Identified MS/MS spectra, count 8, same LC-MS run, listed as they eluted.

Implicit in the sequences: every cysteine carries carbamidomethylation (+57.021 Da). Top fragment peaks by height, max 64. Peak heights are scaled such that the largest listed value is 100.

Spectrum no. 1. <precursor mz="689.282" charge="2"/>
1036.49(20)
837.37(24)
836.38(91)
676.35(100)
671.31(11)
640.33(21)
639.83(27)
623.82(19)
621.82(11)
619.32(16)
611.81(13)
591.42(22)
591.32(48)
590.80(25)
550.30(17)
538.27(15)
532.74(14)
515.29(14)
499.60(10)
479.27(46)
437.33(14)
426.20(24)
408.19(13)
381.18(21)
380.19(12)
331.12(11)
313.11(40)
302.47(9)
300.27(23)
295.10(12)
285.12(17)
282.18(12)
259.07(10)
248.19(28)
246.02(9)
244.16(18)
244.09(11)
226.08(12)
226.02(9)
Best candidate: ENSLCGS[Phospho]APNSR[Label:13C(6)]
How sure: 99%
Backbone bonds with an ion: 4 of 11
Source protein: DNA excision repair protein ERCC-6-like (ERCC6L, Q2NKX8)
Protein's organism: Homo sapiens
Fragment assignments:
479.27	y4
550.30	y5
244.09	b2
331.12	b3
619.32	y6-H3PO4
676.35	y7-H3PO4
836.38	y8-H3PO4
1036.49	y10-H3PO4
226.08	b2-H2O
313.11	b3-H2O
426.20	b4-H2O

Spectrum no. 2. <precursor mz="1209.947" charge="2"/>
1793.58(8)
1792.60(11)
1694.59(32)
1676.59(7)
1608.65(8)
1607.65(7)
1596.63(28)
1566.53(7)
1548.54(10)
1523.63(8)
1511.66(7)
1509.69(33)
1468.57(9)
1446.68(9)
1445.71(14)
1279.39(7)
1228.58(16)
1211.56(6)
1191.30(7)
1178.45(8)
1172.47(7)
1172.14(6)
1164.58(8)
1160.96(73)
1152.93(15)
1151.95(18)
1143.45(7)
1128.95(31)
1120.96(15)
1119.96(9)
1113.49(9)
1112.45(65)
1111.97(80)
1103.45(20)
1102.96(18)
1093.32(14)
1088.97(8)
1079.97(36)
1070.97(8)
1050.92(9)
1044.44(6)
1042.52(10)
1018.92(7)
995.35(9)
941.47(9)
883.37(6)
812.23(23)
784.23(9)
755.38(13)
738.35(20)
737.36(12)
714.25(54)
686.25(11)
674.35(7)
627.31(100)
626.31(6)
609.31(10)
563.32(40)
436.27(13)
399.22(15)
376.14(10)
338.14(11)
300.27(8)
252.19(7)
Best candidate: YGGDS[Phospho]DHPS[Phospho]DGETSVQPMM[Oxidation]TK[Label:2H(4)]
How sure: 90%
Backbone bonds with an ion: 8 of 20
Source protein: Microprocessor complex subunit DGCR8 (DGCR8, Q8WYQ5)
Protein's organism: Homo sapiens
Fragment assignments:
252.19	y2
399.22	y3
627.31	y5
755.38	y6
941.47	y8
1042.52	y9
1228.58	y11
1607.65	y14
812.23	b7
1191.30	b10
1792.60	b16
563.32	y5-CH4SO
609.31	y5-H2O
737.36	y6-H2O
738.35	y6-NH3
1164.58	y11-CH4SO
1211.56	y11-NH3
1509.69	y14-H3PO4
1050.92	y19-H3PO4 2+
714.25	b7-H3PO4
1093.32	b10-H3PO4
1279.39	b12-H3PO4
1566.53	b15-H3PO4
1694.59	b16-H3PO4
784.23	a7
1160.96	precursor-H3PO4 2+
376.14	int PMM[Oxidation]
1608.65	y14 iso1

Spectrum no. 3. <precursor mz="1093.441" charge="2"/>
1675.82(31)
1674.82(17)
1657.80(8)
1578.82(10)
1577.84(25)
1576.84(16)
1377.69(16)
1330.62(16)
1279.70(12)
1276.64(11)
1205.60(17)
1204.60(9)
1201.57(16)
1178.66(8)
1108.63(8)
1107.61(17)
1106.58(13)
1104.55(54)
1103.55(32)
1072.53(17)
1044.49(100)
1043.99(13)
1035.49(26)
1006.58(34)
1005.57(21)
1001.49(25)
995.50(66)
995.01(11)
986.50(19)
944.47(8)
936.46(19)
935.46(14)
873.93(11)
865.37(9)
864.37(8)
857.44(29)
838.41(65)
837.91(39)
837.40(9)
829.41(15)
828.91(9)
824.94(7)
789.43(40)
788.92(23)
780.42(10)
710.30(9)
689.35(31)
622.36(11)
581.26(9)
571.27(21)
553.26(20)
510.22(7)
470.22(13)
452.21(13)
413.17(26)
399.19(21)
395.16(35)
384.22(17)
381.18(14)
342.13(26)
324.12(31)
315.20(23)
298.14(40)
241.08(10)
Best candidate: S[Phospho]EDEDSLEEAGSPAPGPCPR[Label:13C(6)]
How sure: 85%
Next best: SEDEDS[Phospho]LEEAGSPAPGPCPR[Label:13C(6)] (prob. 5%)
Same sequence; the site is what is uncertain.
Backbone bonds with an ion: 7 of 19
Source protein: Kelch domain-containing protein 4 (KLHDC4, Q8TBB5)
Protein's organism: Homo sapiens
Fragment assignments (top candidate):
689.35	y6
857.44	y8
944.47	y9
1001.49	y10
1072.53	y11
1201.57	y12
1330.62	y13

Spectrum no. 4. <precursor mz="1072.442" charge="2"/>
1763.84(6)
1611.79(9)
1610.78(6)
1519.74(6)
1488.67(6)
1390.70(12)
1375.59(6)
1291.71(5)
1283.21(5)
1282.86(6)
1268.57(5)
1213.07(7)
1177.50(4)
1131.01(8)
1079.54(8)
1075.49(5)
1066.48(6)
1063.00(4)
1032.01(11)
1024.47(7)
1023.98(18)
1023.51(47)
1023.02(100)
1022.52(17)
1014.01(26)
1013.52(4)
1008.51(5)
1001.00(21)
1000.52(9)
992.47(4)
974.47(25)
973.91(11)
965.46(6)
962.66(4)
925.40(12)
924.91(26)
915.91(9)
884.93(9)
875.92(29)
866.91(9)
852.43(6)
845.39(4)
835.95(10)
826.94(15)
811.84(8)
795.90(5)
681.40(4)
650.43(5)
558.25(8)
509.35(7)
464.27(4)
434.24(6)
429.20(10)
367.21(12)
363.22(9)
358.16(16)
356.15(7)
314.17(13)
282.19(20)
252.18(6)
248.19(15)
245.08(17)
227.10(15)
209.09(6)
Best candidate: DELAELS[Phospho]EAES[Phospho]EGDEK[Label:2H(4)]PK[Label:2H(4)]
How sure: 90%
Backbone bonds with an ion: 7 of 17
Source protein: Chromodomain-helicase-DNA-binding protein 9 (CHD9, Q3L8U1)
Protein's organism: Homo sapiens
Fragment assignments:
248.19	y2
509.35	y4
681.40	y6
245.08	b2
358.16	b3
429.20	b4
558.25	b5
1008.51	y9-H3PO4
1079.54	y10-H3PO4
1375.59	y12-H3PO4
1488.67	y13-H3PO4

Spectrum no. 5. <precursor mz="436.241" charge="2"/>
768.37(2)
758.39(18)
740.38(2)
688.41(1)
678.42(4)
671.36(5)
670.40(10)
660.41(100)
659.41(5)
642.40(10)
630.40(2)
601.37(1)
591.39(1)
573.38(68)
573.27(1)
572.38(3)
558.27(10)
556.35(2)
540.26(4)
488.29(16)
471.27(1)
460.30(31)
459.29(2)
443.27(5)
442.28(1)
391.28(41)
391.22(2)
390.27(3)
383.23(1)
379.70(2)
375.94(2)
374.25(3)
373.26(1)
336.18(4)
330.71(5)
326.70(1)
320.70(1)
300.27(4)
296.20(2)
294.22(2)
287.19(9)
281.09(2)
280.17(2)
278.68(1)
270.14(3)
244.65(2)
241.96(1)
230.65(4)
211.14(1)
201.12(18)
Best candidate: LSLS[Phospho]PLR[Label:13C(6)]
How sure: 99%
Backbone bonds with an ion: 5 of 6
Source protein: Microtubule-associated protein 1S (MAP1S, Q66K74)
Protein's organism: Homo sapiens
Fragment assignments:
294.22	y2
391.28	y3
558.27	y4
671.36	y5
336.18	y5 2+
758.39	y6
379.70	y6 2+
201.12	b2
373.26	y3-H2O
374.25	y3-NH3
460.30	y4-H3PO4
540.26	y4-H2O
230.65	y4-H3PO4 2+
573.38	y5-H3PO4
287.19	y5-H3PO4 2+
660.41	y6-H3PO4
740.38	y6-H2O
330.71	y6-H3PO4 2+
296.20	b3-H2O
383.23	b4-H3PO4
211.14	int PL
281.09	int LS[Phospho]

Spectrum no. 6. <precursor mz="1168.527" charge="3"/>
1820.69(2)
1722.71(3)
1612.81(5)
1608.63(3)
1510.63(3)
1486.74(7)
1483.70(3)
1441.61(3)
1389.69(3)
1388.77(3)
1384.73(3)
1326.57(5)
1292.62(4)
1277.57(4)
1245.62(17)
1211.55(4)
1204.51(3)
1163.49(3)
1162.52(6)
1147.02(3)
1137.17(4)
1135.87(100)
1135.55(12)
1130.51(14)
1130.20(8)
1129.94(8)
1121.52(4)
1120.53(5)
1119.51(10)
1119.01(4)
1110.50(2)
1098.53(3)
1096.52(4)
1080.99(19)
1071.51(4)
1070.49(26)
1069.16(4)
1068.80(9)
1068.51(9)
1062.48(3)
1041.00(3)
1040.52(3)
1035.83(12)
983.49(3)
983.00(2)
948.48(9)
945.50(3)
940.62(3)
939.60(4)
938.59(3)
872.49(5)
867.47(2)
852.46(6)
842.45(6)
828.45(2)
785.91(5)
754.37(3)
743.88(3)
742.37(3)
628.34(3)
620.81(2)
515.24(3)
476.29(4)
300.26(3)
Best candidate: GQDPER[Label:13C(6)]VTLQDYR[Label:13C(6)]LPDS[Phospho]DDDEDEETAIQR[Label:13C(6)]
How sure: 90%
Backbone bonds with an ion: 9 of 28
Source protein: Abscission/NoCut checkpoint regulator (ZFYVE19, Q96K21)
Protein's organism: Homo sapiens
Fragment assignments:
852.46	y7
1096.52	y9
1211.55	y10
1326.57	y11
1441.61	y12
1608.63	y13
1820.69	y15
1245.62	b11
785.91	b13 2+
842.45	b14 2+
948.48	b16 2+
1147.02	b19 2+
1204.51	b20 2+
476.29	y4-NH3
1510.63	y13-H3PO4
1722.71	y15-H3PO4
983.00	b17-H3PO4 2+
1040.52	b18-H3PO4 2+
1080.99	b18-NH3 2+
1277.57	b22-H3PO4 2+
1135.87	precursor-H3PO4 3+
1162.52	precursor-H2O 3+

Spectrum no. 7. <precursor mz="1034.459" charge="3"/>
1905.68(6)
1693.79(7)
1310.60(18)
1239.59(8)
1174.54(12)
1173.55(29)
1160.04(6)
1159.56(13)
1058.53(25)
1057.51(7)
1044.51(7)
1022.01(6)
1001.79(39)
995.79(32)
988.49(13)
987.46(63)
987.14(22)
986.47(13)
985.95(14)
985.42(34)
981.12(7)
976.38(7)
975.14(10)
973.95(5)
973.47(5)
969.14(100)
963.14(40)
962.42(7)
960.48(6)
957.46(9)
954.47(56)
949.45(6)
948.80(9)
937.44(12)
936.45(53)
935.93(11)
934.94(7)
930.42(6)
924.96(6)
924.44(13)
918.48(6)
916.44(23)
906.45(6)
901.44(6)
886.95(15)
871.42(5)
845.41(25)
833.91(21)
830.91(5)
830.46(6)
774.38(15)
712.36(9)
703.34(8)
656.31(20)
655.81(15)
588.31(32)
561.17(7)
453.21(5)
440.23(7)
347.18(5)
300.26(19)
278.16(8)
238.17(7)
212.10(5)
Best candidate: T[Phospho]S[Phospho]LASLRSEQSN[Deamidated]GSVLHDAAAAADSPAGTR
How sure: 90%
Backbone bonds with an ion: 12 of 29
Source protein: Junctophilin-1 (JPH1, Q9HDC5)
Protein's organism: Homo sapiens
Fragment assignments:
588.31	y6
703.34	y7
774.38	y8
845.41	y9
916.44	y10
1058.53	y12
1173.55	y13
1310.60	y14
655.81	y14 2+
712.36	y15 2+
833.91	y18 2+
934.94	y20 2+
976.38	b8
1693.79	b16-H3PO4
1001.79	precursor-H3PO4 3+
656.31	y14 2+ iso1

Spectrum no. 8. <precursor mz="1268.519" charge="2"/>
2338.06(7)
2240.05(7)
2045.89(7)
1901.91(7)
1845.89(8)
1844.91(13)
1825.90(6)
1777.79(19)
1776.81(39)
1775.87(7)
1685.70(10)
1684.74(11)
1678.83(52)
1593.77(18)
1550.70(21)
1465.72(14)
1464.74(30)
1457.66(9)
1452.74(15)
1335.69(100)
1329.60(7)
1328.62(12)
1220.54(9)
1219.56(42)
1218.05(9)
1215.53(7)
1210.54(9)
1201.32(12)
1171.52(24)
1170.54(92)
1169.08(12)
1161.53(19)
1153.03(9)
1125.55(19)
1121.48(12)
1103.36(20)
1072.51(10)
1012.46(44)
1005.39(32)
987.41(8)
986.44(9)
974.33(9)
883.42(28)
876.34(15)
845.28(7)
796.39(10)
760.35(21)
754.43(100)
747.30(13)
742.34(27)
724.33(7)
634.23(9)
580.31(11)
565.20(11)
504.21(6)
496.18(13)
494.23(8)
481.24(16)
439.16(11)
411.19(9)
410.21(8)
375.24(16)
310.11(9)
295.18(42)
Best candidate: GHDEGS[Phospho]S[Phospho]LEEPLIESSEVADNR[Label:13C(6)]
How sure: 99%
Backbone bonds with an ion: 13 of 21
Source protein: Zinc finger protein Helios (IKZF2, Q9UKS7)
Protein's organism: Homo sapiens
Fragment assignments:
295.18	y2
410.21	y3
481.24	y4
580.31	y5
796.39	y7
883.42	y8
1012.46	y9
1125.55	y10
1335.69	y12
1464.74	y13
1593.77	y14
439.16	b4
496.18	b5
1775.87	y16-H3PO4
565.20	b6-H3PO4
845.28	b8-H3PO4
974.33	b9-H3PO4
1103.36	b10-H3PO4

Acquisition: Source species: Homo sapiens. Conditions of this sample: strain: Jurkat (CD22BBz CAR clone) co-incubated with NALM6; material: cells; time: 15 min co-incubation; extract: phosphopeptides (TiO2 and Fe-NTA enrichment); fraction: high pH fraction 5. Protein digestion was performed with trypsin. Instrument used: Q Exactive HF-X. Fragmentation used: HCD.